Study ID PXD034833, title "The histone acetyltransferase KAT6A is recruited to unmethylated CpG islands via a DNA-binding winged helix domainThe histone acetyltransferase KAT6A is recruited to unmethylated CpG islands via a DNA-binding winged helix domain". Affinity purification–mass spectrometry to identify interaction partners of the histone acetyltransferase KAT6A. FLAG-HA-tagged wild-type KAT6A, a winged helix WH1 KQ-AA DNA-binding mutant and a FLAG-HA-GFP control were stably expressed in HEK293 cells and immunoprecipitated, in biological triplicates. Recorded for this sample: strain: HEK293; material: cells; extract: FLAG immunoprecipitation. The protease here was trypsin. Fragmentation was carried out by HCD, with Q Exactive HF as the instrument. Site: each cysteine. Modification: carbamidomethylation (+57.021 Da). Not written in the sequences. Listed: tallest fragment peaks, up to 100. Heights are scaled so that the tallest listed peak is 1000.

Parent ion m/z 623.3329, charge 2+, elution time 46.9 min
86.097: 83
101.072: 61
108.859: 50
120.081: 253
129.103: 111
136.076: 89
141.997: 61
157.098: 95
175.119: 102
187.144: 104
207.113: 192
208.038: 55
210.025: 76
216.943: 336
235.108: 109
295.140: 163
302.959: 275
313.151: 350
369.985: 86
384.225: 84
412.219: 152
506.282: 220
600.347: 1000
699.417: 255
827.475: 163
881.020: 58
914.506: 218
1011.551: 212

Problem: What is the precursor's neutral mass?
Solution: (m/z − 1.00728) × 2 = 1244.651 Da.

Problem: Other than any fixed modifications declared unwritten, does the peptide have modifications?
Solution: No, none.

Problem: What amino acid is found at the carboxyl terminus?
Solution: Arginine, symbol R.

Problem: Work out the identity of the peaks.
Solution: y1 = 175.119, y5 = 600.347, y6 = 699.417, y7 = 827.475, y8 = 914.506, y9 = 1011.551, y9++ = 506.282, b2 = 235.108, a2 = 207.113, PSQ-H2O internal = 295.140, PSQ internal = 313.151, PSQV internal = 412.219, immonium Q = 101.072, immonium F = 120.081

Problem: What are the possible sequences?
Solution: FSPSQVPVQTR
Posterior probability: 99%

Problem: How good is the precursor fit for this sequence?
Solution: m/z (calc) = 623.3329; error = -0.1 ppm.

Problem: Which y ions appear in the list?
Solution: y1, y5, y6, y7, y8 and y9.

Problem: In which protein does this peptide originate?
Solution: Calmodulin-regulated spectrin-associated protein 3 (CAMSAP3, Q9P1Y5), residues 813 to 823.